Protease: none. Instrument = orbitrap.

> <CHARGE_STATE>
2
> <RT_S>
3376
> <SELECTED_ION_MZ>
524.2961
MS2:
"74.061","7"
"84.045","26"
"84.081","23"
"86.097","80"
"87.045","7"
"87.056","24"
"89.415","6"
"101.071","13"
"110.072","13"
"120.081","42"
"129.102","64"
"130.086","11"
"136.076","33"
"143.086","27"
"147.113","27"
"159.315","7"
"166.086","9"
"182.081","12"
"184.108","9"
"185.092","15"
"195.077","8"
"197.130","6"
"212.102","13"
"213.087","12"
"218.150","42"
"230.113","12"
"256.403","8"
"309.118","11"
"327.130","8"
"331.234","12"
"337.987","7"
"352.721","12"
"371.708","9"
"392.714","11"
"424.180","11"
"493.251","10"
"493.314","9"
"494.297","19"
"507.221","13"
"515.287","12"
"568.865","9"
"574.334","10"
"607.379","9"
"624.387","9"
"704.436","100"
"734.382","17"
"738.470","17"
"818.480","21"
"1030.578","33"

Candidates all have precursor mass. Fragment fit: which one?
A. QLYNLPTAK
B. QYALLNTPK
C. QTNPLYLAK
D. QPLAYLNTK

Answer: C (QTNPLYLAK). Looking at matched b and y ions, we get 2 for A, 1 for B, 9 for C and 1 for D.

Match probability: 99%
Matched peaks: 74.061 is imm(T) | 84.045 is imm(Q-NH3) | 84.081 is imm(K-NH3) | 86.097 is imm(L/I) | 87.056 is imm(N) | 101.071 is a_1+ | 129.102 is y_1-H2O+ | 130.086 is y_1-NH3+ | 136.076 is imm(Y) | 147.113 is y_1+ | 212.102 is b_2-H2O+ | 213.087 is b_2-NH3+ | 218.150 is y_2+ | 230.113 is b_2+ | 327.130 is b_3-NH3+ | 331.234 is y_3+ | 352.721 is y_6++ | 424.180 is b_4-NH3+ | 494.297 is y_4+ | 515.287 is prec-H2O++ | 607.379 is y_5+ | 704.436 is y_6+ | 818.480 is y_7+